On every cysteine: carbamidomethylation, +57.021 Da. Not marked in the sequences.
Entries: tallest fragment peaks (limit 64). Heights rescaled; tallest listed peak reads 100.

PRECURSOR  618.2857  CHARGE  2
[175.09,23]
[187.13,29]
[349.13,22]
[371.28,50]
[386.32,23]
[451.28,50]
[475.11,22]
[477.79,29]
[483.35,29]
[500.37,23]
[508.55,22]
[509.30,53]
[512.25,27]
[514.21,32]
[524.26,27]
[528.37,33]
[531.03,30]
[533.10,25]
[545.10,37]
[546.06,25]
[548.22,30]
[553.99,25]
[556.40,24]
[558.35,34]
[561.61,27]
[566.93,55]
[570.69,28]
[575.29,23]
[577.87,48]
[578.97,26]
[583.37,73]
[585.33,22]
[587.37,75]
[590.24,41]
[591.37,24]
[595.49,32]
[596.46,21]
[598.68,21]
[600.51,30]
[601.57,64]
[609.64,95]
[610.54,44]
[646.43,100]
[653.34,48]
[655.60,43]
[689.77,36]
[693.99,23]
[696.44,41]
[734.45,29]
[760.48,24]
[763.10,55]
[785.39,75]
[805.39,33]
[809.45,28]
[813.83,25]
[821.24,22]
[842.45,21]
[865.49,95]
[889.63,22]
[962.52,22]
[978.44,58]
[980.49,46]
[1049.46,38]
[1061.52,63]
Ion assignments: y1 = 175.09; y3 = 451.28; y5 = 653.34; y7 = 865.49; y8 = 980.49; b3 = 371.28; b5 = 583.37; b7 = 785.39; b9 = 1061.52; p-H2O 2+ = 609.64
Peptide: VRDPDSDFER
Probability: 0.98
Modifications: none
Error: -0.8 ppm
Explained intensity: 26%
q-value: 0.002
Order not fixed by the main ion series: V1-R2, P4-D5, S6-D7, F8-E9

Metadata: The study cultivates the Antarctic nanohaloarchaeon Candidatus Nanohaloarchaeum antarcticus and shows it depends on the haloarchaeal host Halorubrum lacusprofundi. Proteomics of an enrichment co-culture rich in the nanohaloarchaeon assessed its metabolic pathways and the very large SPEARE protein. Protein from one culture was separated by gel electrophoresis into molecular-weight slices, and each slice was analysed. Sample details: run type: fraction series; organism: Candidatus Nanohaloarchaeum antarcticus with Halorubrum lacusprofundi (enrichment co-culture); material: cells (whole cell protein extract); extract: SDS-PAGE gel slice, in-gel trypsin digest; fraction: gel slice 95-175 kDa. The proteins underwent trypsin digestion. The experiment used Orbitrap Fusion Lumos as its mass spectrometer. Fragment masses are of low resolution, good to about 0.5 m/z.